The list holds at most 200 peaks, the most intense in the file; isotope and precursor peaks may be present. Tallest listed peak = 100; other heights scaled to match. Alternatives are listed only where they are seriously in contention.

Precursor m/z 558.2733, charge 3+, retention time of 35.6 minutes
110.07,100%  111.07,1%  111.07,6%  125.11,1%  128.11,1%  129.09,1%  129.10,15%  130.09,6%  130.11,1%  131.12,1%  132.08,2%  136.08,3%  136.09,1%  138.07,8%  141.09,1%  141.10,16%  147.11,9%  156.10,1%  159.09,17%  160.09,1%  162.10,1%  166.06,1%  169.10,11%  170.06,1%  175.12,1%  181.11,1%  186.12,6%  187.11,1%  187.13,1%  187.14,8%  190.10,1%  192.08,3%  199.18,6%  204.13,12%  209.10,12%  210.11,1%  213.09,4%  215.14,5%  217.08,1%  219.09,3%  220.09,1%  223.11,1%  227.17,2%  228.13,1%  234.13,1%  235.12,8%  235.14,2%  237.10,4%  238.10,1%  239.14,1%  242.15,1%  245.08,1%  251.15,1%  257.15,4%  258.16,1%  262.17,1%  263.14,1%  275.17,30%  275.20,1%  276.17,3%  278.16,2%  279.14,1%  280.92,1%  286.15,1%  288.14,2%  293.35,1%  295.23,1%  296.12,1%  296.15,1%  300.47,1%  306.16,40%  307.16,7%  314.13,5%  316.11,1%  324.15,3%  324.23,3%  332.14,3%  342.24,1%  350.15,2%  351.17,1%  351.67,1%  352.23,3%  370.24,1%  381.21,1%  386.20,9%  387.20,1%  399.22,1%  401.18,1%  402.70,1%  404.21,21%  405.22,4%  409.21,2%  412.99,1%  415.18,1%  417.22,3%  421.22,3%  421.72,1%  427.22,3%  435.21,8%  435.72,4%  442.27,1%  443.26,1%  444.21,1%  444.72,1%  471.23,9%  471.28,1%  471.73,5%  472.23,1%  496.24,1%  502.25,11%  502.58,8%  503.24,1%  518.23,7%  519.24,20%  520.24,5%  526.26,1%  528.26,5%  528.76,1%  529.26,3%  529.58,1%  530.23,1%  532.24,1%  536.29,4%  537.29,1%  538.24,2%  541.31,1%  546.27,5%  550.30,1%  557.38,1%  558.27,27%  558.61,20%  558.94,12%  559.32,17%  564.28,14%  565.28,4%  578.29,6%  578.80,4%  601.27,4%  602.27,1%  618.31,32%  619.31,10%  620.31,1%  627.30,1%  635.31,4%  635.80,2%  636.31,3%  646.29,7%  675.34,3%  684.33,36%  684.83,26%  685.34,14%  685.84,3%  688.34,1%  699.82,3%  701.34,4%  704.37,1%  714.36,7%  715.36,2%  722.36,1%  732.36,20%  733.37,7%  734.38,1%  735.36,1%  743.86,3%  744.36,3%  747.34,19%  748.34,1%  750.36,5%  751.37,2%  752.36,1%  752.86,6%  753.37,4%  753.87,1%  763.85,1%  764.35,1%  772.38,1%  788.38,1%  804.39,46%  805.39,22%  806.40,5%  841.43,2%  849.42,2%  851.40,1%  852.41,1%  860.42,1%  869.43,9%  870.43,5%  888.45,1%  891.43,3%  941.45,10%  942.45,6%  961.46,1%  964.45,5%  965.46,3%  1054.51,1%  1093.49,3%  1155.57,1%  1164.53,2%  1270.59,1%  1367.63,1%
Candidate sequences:
1. PAHPN[Deamidated]TLHWVDEAGK, 99%
Mods: deamidation on N5
Error: -1.5 ppm
Intensity explained: 79%
Backbone bonds with an ion: 13 of 14
Protein match: Transferrin receptor protein 2 (TFR2, Q9UP52)
Position in protein: 205-219
Species: Homo sapiens
Precursor neutral mass: 1671.798 Da
Peak annotations:
mz,ion
147.11,y1
204.13,y2
275.17,y3
404.21,y4
519.24,y5
618.31,y6
804.39,y7
402.70,y7^2
941.45,y8
471.23,y8^2
1155.57,y10
578.29,y10^2
1270.59,y11
684.33,y12^2
752.86,y13^2
502.25,y13^3
788.38,y14^2
169.10,b2
306.16,b3
518.23,b5
732.36,b7
435.21,b8^2
528.26,b9^2
635.31,b11^2
699.82,b12^2
763.85,b14^2
129.10,y1-18
130.09,y1-17
186.12,y2-18
187.11,y2-17
386.20,y4-18
627.30,y11-17^2
743.86,y13-18^2
288.14,b3-18
601.27,b6-18
714.36,b7-18
141.10,a2
278.16,a3
704.37,a7
558.27,p^3
181.11,int. AH-28
187.14,int. TL-28
209.10,int. AH
213.09,int. PN[Deamidated]
215.14,int. TL
217.08,int. N[Deamidated]T
235.12,int. HP
245.08,int. DE
251.15,int. LH
258.16,int. WV-28
286.15,int. WV
296.12,int. PN[Deamidated]T-18
296.15,int. HW-28
314.13,int. PN[Deamidated]T
316.11,int. DEA
324.15,int. HW
350.15,int. HPN[Deamidated]
401.18,int. WVD
415.18,int. VDEA
427.22,int. PN[Deamidated]TL
530.23,int. WVDE
538.24,int. HWVD
564.28,int. PN[Deamidated]TLH
750.36,int. PN[Deamidated]TLHW
110.07,immonium H
159.09,immonium W
111.07,immonium H 13C
130.11,y1-18 13C
160.09,immonium W 13C
187.13,y2-18 13C
210.11,int. AH 13C
276.17,y3 13C
307.16,b3 13C
387.20,y4-18 13C
405.22,y4 13C
471.73,y8^2 13C
472.23,y8^2 13C2
502.58,y13^3 13C
520.24,y5 13C
528.76,b9^2 13C
558.61,p^3 13C
558.94,p^3 13C2
565.28,int. PN[Deamidated]TLH 13C
578.80,y10^2 13C
602.27,b6-18 13C
619.31,y6 13C
635.80,b11^2 13C
684.83,y12^2 13C
685.34,y12^2 13C2
685.84,y12^2 13C3
715.36,b7-18 13C
733.37,b7 13C
734.38,b7 13C2
744.36,y13-18^2 13C
751.37,int. PN[Deamidated]TLHW 13C
752.36,int. PN[Deamidated]TLHW 13C2
764.35,b14^2 13C
805.39,y7 13C
806.40,y7 13C2
942.45,y8 13C

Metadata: Source organism: Homo sapiens. Fragmentation type: HCD.